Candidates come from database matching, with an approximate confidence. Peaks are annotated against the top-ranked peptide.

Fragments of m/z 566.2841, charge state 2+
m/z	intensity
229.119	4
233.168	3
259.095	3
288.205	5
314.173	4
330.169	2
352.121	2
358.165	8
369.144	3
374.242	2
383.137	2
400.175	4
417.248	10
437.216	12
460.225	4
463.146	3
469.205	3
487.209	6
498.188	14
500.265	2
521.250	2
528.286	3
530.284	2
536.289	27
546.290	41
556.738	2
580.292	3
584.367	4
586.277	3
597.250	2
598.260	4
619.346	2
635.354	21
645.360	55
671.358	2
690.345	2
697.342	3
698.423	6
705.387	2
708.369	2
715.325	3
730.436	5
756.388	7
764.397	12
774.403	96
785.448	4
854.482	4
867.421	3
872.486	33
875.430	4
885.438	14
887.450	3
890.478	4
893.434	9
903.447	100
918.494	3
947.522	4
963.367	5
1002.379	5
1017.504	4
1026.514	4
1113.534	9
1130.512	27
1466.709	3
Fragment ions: 288.205 y2 | 417.248 y3 | 546.290 y4 | 645.360 y5 | 774.403 y6 | 903.447 y7 | 229.119 b2 | 358.165 b3 | 487.209 b4 | 586.277 b5 | 715.325 b6 | 528.286 y4-H2O | 314.173 y5-H2O++ | 756.388 y6-H2O | 885.438 y7-H2O | 500.265 y8-NH3++ | 330.169 a3 | 259.095 internal-EE
Proposed peptides:
- DLEEVEELR	0.99
Formula: C47H78N12O20
Monoisotopic mass: 1130.5455 Da
Bonds covered: 6 of 8
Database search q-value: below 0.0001
Neutral mass: 1130.554 Da
Order taken from the database: D1-L2, L8-R9

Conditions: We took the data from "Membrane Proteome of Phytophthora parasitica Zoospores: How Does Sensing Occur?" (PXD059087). Origin (species): Phytophthora nicotianae. Proteolytic enzyme: trypsin. The instrument was timsTOF Pro.